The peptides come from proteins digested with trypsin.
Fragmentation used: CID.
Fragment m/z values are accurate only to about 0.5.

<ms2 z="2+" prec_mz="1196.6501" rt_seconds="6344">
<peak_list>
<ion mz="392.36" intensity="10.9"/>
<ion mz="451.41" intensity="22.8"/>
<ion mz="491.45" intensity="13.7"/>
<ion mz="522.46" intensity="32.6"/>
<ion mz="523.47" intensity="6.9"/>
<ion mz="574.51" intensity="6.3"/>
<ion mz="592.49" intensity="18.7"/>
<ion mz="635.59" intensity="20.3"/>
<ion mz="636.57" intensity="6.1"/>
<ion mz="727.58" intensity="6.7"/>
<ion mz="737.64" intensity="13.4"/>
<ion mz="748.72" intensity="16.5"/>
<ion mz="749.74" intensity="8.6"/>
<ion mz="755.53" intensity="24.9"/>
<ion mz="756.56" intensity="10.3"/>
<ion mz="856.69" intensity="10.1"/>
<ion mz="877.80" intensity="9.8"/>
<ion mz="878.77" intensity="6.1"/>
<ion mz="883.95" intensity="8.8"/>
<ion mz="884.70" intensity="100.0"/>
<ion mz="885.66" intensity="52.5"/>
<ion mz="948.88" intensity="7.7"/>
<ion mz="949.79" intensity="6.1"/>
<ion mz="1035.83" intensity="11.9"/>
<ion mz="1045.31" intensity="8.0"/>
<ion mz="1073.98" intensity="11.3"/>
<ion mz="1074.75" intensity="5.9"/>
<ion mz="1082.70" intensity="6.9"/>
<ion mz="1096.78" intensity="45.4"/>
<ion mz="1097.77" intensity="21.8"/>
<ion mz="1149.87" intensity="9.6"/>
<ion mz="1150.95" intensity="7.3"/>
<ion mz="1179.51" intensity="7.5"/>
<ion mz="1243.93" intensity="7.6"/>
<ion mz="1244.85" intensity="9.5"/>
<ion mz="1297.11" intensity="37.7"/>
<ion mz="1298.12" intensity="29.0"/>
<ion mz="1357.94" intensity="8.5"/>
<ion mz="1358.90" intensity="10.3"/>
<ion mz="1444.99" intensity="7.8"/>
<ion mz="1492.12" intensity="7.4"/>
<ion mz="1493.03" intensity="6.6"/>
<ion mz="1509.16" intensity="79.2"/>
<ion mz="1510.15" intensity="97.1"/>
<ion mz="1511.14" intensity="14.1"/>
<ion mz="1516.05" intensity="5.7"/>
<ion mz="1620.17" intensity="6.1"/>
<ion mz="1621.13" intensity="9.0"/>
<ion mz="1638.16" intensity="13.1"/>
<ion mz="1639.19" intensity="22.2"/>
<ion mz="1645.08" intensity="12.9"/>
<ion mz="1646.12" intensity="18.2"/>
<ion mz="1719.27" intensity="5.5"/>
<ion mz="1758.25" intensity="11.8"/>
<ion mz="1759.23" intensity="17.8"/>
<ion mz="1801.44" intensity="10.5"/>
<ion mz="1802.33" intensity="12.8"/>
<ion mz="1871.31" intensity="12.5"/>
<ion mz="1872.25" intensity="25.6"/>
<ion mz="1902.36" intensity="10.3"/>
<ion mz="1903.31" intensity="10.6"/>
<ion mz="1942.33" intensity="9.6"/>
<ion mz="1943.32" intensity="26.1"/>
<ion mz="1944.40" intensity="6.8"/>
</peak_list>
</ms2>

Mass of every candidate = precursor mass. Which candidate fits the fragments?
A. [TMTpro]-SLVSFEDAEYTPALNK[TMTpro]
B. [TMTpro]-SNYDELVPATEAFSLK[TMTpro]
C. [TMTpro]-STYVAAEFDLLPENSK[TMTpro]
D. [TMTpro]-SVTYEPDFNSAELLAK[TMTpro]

[TMTpro]-SVTYEPDFNSAELLAK[TMTpro], labeled D. Compare the matched b and y ions: 5 for A, 3 for B, 7 for C and 26 for D.

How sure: high, 99%
Annotation: 451.41 is y1 +K[TMTpro], 522.46 is y2 +A, 635.59 is y3 +L, 748.72 is y4 +L, 877.80 is y5 +E, 948.88 is y6 +A, 1035.83 is y7 +S, 1149.87 is y8 +N, 1297.11 is y9 +F, 1509.16 is y11 +PD, 1638.16 is y12 +E, 1902.36 is y14 +TY, 392.36 is b1 +[TMTpro]-S, 491.45 is b2 +V, 592.49 is b3 +T, 755.53 is b4 +Y, 884.70 is b5 +E, 1096.78 is b7 +PD, 1243.93 is b8 +F, 1357.94 is b9 +N, 1444.99 is b10 +S, 1516.05 is b11 +A, 1645.08 is b12 +E, 1758.25 is b13 +L, 1871.31 is b14 +L, 1942.33 is b15 +A, 1492.12 is y11-NH3, 1620.17 is y12-H2O, 1621.13 is y12-NH3, 574.51 is b3-H2O, 737.64 is b4-H2O, 727.58 is a4, 856.69 is a5, 523.47 is y2 isotope, 636.57 is y3 isotope, 749.74 is y4 isotope, 756.56 is b4 isotope, 878.77 is y5 isotope, 885.66 is b5 isotope, 1097.77 is b7 isotope, 1150.95 is y8 isotope, 1298.12 is y9 isotope, 1493.03 is y11-NH3 isotope, 1903.31 is y14 isotope